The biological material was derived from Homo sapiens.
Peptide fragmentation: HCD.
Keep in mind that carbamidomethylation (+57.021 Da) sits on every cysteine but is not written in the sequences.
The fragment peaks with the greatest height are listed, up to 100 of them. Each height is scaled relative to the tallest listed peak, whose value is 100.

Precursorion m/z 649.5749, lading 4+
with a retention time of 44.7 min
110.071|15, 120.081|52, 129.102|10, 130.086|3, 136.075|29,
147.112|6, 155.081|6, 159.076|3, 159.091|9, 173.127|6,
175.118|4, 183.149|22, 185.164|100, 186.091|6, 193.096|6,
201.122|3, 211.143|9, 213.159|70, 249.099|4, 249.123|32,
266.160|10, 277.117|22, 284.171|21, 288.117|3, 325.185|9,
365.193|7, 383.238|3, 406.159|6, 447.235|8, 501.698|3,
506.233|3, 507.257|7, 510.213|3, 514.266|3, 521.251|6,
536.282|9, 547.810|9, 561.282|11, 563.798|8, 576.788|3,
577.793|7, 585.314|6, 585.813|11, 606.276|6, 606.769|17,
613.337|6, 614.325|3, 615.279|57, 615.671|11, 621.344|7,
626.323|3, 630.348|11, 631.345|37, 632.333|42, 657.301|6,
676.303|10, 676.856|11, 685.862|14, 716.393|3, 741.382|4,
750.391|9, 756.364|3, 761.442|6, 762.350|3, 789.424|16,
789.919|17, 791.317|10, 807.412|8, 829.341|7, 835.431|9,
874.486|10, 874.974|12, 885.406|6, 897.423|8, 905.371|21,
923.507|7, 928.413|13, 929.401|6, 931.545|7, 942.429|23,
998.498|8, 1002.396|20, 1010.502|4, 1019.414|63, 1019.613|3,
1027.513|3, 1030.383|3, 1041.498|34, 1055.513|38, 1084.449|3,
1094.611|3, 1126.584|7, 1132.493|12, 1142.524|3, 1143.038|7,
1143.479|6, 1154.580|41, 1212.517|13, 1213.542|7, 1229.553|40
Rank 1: VLVGYADIHGDLLPINNDDNYHK (prob. 99%)
Calculated mass: 2594.2765 Da | Precursor error: -2.3 ppm | Matched intensity: 44% | Precursor neutral mass: 2594.270 Da
Peak assignments: 147.112 (y_1); 284.171 (y_2); 447.235 (y_3); 561.282 (y_4); 676.303 (y_5); 905.371 (y_7); 1019.414 (y_8); 510.213 (y_8^2); 1132.493 (y_9); 1229.553 (y_10); 615.279 (y_10^2); 1142.524 (y_20^2); 213.159 (b_2); 129.102 (y_1-18); 130.086 (y_1-17); 266.160 (y_2-18); 1002.396 (y_8-17); 501.698 (y_8-17^2); 1212.517 (y_10-17); 606.276 (y_10-18^2); 606.769 (y_10-17^2); 185.164 (a_2); 183.149 (int LP-28); 211.143 (int LP); 325.185 (int PIN); 110.071 (imm. H); 136.075 (imm. Y)